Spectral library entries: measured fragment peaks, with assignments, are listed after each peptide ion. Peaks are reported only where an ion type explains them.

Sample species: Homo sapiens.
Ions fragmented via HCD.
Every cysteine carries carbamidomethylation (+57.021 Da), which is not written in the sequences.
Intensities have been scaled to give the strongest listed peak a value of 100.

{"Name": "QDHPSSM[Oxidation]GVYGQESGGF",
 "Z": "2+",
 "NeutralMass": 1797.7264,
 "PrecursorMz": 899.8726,
 "peak_list": [[101.0713,43,"a1"],[110.0716,57,"imm. H"],[120.0808,80,"imm. F"],[136.0758,100,"imm. Y"],[166.0866,94,"y1"],[186.0877,49,"internal GQ"],[193.0966,21,"internal YG-CO"],[199.0722,13,"internal ES-H2O"],[202.0826,47,"internal SGG"],[217.0818,13,"internal ES"],[221.0921,45,"internal YG"],[223.1077,87,"y2"],[258.1082,23,"internal QE"],[280.1290,53,"y3"],[315.1305,23,"internal GQE"],[349.1512,74,"y4-H2O"],[363.1403,19,"b3-H2O"],[367.1619,65,"y4"],[381.1527,44,"b3"],[478.1952,60,"b4"],[496.2018,23,"y5"],[559.7260,14,"b10²⁺"],[606.2428,15,"y6-H2O"],[624.2612,15,"y6"],[652.2625,15,"b6"],[681.2797,16,"y7"],[708.2775,49,"b13-NH3²⁺"],[760.3120,17,"b14²⁺"],[844.3420,50,"y8"],[856.3323,21,"b8"],[891.3875,55,"b9-CH4SO"],[937.3810,48,"b9-H2O"],[938.3674,73,"b9-NH3"],[955.3883,90,"b9"],[1101.4366,22,"b10-NH3"],[1118.4489,51,"b10"],[1158.4680,15,"b11-NH3"],[1239.5342,17,"b12-CH4SO"]]}
How sure: 0.99